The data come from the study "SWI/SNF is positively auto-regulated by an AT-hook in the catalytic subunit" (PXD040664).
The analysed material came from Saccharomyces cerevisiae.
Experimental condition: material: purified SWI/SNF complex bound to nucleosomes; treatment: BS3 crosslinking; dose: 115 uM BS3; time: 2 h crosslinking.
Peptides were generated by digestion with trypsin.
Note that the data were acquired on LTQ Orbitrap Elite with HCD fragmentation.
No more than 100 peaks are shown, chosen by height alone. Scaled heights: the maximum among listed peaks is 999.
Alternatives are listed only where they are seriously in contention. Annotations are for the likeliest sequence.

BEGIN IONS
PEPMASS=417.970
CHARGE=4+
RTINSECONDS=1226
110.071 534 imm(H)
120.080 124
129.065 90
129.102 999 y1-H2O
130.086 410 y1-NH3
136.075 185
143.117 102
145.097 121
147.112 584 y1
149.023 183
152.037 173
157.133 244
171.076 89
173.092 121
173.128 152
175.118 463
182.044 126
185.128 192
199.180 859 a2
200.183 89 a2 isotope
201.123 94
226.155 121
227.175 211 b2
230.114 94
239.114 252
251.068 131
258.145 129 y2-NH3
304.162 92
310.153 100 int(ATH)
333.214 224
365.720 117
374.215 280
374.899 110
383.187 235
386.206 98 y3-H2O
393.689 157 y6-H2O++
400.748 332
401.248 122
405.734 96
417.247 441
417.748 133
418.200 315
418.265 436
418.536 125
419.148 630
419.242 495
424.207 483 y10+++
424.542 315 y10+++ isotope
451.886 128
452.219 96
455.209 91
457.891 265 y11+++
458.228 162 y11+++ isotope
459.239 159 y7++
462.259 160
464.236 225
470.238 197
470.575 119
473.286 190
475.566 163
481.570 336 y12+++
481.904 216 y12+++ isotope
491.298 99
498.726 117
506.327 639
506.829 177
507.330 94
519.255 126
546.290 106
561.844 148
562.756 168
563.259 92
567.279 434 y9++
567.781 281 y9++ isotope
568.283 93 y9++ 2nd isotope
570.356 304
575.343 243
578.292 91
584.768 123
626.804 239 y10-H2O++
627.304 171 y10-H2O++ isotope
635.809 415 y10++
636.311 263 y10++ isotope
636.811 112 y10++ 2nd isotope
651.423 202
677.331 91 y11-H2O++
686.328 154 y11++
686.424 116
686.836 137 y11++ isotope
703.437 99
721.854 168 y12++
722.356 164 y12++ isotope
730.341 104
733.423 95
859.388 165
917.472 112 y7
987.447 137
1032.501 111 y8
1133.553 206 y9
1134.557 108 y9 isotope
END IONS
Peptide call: LIATHTN(+0.98)LERDEQK
Confidence: 99%
Theoretical neutral mass: 1667.8479 Da | Matched intensity: 44% | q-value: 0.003 | Order taken from the database: L8-Q13